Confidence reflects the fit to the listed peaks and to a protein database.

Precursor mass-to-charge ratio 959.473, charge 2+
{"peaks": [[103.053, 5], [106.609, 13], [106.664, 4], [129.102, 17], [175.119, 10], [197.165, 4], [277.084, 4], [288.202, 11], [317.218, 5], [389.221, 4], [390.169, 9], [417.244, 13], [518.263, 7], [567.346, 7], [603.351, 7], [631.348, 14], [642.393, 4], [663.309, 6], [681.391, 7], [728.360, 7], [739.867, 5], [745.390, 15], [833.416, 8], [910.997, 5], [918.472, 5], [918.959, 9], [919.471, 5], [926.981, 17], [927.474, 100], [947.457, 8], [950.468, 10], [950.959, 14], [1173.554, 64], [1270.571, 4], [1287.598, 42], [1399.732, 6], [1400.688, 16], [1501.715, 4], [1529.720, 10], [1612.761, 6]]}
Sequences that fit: {"KIM(ox)EINPENGIMDELR": "99%"}
PTMs: oxidation on M3
Intensity explained: 79%
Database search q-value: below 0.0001
Observed mass: 1916.931 Da
Explained peaks: 175.119 y1, 277.084 internal-M(ox)E, 288.202 y2, 389.221 b3, 390.169 internal-IM(ox)E, 417.244 y3, 518.263 b4, 567.346 b5-CH4SO, 603.351 a5, 631.348 b5, 663.309 y5, 681.391 b6-CH4SO, 728.360 b6-NH3, 745.390 b6, 833.416 y7, 927.474 prec-CH4SO(2+), 947.457 y8, 950.468 prec-H2O(2+), 950.959 prec-NH3(2+), 1173.554 y10, 1270.571 y11-NH3, 1287.598 y11, 1400.688 y12, 1529.720 y13, 1612.761 y14-CH4SO

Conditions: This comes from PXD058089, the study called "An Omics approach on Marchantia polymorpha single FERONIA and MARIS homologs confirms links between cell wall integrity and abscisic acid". The sample derives from Marchantia polymorpha. Conditions of this sample: run type: fraction series; material: thallus with rhizoids; pooled conditions: Tak-1, Tak-2, Mpfer-1, Mpmri-1; extract: strong cation exchange fractionation; fraction: SCX fraction 8. Proteins were digested with trypsin. The instrument was Q Exactive Plus, and the fragmentation method was HCD.